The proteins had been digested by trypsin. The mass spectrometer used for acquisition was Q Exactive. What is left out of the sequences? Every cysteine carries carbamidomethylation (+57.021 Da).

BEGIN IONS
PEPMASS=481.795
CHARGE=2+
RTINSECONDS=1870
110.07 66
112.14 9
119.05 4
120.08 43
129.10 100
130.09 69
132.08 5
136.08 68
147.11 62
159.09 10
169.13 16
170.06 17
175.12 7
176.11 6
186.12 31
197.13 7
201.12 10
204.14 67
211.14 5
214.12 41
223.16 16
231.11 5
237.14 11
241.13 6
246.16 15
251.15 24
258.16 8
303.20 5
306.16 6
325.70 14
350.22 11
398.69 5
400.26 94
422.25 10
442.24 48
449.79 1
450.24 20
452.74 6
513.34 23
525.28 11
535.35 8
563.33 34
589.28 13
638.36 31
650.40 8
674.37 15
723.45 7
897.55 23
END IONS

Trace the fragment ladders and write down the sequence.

The precursor m/z of 481.795 at charge 2+ translates to a neutral mass of 961.575 Da.

The y series is read from the C-terminus and starts from water plus a proton (19.018):
y1 147.11: +128.09 = K
y2 204.14: +57.03 = G
y3 303.20: +99.06 = V
y4 400.26: +97.06 = P
y5 513.34: +113.08 = L/I
y6 650.40: +137.06 = H
Interval from the last y ion to the full peptide (MH+): 312.18 = maybe R + R

For the b series, read from the N-terminus and start from a proton (1.007):
b ion 214.12: +213.11 = tentatively G + R, or N + V, order unknown
b ion 450.24: +236.12 = tentatively H + V, order unknown
b ion 563.33: +113.09 = L/I

Joining the ladders at b 214.12 and y 650.40: 99.07 = V

Result: [gap 213.11]VHLPVGK, incomplete where a mass is shown. I and L are not distinguished.

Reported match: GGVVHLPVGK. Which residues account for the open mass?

Gap 213.11 -> GGV (213.111)
Its calculated mass is 961.571 Da, and the precursor gives 961.575.

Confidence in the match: 99%
Peak labels: 110.07 is imm. H; 129.10 is y1-18; 130.09 is y1-17; 147.11 is y1; 169.13 is int PV-28; 186.12 is a3; 197.13 is int PV; 204.14 is y2; 211.14 is int LP; 214.12 is b3; 223.16 is int HL-28; 237.14 is int VH; 251.15 is int HL; 303.20 is y3; 325.70 is y6^2+; 350.22 is int VHL; 400.26 is y4; 422.25 is a5; 450.24 is b5; 513.34 is y5; 563.33 is b6; 650.40 is y6